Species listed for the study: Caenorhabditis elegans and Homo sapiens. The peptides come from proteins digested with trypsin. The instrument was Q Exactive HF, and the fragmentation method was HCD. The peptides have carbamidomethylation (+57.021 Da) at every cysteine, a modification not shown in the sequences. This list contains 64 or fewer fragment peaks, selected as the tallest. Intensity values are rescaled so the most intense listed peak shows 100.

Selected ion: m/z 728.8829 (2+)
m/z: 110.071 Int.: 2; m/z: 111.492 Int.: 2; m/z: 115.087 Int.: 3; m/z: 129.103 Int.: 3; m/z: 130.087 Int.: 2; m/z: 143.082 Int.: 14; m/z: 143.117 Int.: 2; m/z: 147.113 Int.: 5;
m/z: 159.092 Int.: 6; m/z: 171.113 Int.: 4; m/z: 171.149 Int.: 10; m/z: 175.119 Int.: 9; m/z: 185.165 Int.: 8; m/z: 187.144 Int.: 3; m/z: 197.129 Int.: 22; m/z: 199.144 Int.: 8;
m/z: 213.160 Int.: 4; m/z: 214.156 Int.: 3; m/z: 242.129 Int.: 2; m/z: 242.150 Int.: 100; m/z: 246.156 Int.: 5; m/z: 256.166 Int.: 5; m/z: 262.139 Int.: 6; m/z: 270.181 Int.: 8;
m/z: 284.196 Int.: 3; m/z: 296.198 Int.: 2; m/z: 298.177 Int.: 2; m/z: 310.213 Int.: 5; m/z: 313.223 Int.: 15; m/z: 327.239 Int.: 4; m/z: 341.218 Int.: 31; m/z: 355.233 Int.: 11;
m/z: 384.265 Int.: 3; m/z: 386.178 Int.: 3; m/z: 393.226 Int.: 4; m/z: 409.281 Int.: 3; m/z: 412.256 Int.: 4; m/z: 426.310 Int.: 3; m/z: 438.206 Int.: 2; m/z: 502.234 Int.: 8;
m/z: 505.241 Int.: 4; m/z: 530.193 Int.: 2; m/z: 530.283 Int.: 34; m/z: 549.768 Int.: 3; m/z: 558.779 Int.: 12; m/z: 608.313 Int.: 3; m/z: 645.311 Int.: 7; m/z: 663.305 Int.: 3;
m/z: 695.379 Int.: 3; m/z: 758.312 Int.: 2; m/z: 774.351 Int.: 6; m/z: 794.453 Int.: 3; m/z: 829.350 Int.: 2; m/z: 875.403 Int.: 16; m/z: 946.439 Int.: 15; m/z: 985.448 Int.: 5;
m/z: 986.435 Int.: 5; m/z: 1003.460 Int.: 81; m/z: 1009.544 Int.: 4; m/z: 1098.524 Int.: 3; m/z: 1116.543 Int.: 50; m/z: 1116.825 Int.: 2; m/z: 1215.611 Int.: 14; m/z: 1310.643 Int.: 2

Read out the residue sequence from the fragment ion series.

The precursor's neutral mass is 1455.751 Da, given m/z 728.8829 and charge 2+.

y ladder, read from the C-terminal end, beginning with water plus a proton (19.018):
y1 175.119: +156.101 = R
y2 246.156: +71.037 = A
y3 393.226: +147.070 = F
y4 530.283: +137.057 = H
y5 645.311: +115.028 = D
y6 774.351: +129.040 = E
y7 875.403: +101.052 = T
y8 946.439: +71.036 = A
y9 1003.460: +57.021 = G
y10 1116.543: +113.083 = L/I
y11 1215.611: +99.068 = V
Remainder from the last y ion to MH+: 241.15 = a gap that may be L/I + Q (this step gives no order)

b series | from N-terminus | start H+ (1.007):
b2 143.082: +142.075 = perhaps A + A
b3 242.150: +99.068 = V
b4 341.218: +99.068 = V

So far the sequence reads <gap 142.075>VVLGATEDHFAR, with masses in place of the unread parts. Read L as L or I.

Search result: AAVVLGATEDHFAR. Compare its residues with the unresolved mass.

AA accounts for the 142.075 gap (calc. 142.074).
Whole peptide: calculated 1455.747 Da, measured 1455.751.

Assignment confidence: 0.99
Identified fragments: {"imm(H)": 110.07, "a2": 115.09, "b2": 143.08, "internal AV-CO": 143.12, "internal AV": 171.11, "internal VV-CO": 171.15, "y1": 175.12, "internal VL-CO": 185.17, "internal VV": 199.14, "internal VL": 213.16, "a3": 214.16, "b3": 242.15, "y2": 246.16, "internal AVV": 270.18, "a4": 313.22, "b4": 341.22, "y3": 393.23, "y7^2": 438.21, "y9^2": 502.23, "y4": 530.28, "y10-H2O^2": 549.77, "y10^2": 558.78, "y11^2": 608.31, "y5": 645.31, "y6": 774.35, "y7": 875.40, "y8": 946.44, "y9-H2O": 985.45, "y9-NH3": 986.44, "y9": 1003.46, "y10-H2O": 1098.52, "y10": 1116.54, "y11": 1215.61}